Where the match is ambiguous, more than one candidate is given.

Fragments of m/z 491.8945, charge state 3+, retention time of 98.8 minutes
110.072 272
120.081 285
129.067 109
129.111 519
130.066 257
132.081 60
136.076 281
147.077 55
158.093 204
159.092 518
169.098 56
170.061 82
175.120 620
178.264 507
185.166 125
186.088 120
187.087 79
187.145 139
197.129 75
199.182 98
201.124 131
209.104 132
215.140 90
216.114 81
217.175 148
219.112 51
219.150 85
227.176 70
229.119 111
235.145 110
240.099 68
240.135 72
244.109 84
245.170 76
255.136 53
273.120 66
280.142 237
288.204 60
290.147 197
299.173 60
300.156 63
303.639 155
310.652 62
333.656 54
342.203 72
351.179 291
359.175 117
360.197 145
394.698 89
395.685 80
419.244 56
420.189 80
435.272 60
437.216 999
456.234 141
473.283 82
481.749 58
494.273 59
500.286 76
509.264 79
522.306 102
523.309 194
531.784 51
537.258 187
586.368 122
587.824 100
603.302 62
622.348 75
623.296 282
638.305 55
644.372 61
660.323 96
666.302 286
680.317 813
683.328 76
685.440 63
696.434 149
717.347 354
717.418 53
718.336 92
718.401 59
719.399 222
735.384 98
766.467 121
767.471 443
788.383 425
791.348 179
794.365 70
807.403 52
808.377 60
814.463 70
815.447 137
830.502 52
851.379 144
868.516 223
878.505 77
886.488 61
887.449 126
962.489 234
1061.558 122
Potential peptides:
#1 AAHAWEQGWFDR: confident, 99%
PTMs: none; Molecular formula: C68H88N20O18; Precursor error: +2.1 ppm; Intensity explained: 40%; Backbone bonds with an ion: 9 of 11; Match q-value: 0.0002; Protein match: Acyl-CoA thiolase protein (fadA, Q2KCR0); Protein positions: 177-188; Protein's organism: Rhizobium etli; Observed mass: 1472.662 Da; Order not shown by the fragments: A1-H3
Fragment matches:
437.216: y3
680.317: y5
175.120: y1
159.092: immonium W
351.179: b4
666.302: b6
120.081: immonium F
623.296: y4
110.072: immonium H
280.142: b3
158.093: y1-NH3
290.147: y2
537.258: b5
791.348: y6-NH3
303.639: y4-NH3 2+
851.379: b8
395.685: y6-H2O 2+
420.189: y3-NH3
509.264: a5
794.365: b7
273.120: y2-NH3
808.377: y6
638.305: a6
333.656: b6 2+
219.112: y3 2+

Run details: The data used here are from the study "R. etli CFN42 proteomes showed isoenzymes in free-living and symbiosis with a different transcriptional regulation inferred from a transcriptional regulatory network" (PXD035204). The sample was taken from Rhizobium etli CFN 42. Experimental condition: strain: CFN42; material: bacteroids from root nodules; setting: symbiosis with Phaseolus vulgaris; time: 18 days post-inoculation. The protein sample was treated with trypsin for digestion. Spectra were acquired by HCD fragmentation; the instrument was LTQ.